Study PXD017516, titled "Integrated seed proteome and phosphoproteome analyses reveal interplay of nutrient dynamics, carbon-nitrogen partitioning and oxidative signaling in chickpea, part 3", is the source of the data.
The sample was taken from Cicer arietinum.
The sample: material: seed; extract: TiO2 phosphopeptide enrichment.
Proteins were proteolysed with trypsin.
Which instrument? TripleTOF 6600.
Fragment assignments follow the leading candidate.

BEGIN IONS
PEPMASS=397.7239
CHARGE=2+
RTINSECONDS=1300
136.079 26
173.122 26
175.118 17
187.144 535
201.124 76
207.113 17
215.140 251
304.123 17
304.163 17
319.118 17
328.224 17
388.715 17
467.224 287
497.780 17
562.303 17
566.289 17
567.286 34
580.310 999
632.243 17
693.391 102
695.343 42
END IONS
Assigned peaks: a2 = 187.14; y2-NH3 = 201.12; b2 = 215.14; prec-H2O(2+) = 388.72; y5 = 580.31; y6 = 693.39
Top candidate: TIAQYAK
Confidence in the match: 80%
Observed mass: 793.433 Da